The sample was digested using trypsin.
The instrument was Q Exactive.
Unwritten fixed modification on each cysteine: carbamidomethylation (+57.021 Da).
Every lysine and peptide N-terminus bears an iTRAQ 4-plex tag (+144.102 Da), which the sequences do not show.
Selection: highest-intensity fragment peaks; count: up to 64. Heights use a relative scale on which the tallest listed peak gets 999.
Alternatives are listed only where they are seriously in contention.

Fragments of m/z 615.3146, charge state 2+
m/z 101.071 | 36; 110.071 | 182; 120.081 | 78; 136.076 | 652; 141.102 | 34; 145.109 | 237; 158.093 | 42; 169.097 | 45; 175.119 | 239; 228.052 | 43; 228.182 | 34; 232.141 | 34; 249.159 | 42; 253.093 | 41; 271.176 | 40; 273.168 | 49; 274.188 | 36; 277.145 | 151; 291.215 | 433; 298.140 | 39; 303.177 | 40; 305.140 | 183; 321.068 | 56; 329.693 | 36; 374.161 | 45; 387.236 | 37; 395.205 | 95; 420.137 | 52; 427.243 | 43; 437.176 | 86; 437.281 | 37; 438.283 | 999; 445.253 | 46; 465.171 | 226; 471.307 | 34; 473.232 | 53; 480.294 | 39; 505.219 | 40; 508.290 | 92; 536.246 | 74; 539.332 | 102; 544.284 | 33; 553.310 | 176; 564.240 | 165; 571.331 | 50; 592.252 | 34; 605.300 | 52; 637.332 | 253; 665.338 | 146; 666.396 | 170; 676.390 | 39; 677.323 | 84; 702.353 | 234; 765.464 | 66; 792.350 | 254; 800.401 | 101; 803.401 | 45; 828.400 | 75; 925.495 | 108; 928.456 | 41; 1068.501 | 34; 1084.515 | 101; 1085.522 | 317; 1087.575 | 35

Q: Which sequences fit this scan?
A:
1. CCVLDFK (prob. 0.99)

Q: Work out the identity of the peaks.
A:
291.215 y1
438.283 y2
553.310 y3
666.396 y4
765.464 y5
925.495 y6
305.140 b1
465.171 b2
564.240 b3
677.323 b4
792.350 b5
274.188 y1-NH3
277.145 a1
437.176 a2
536.246 a3
120.081 F immonium
145.109 intact tag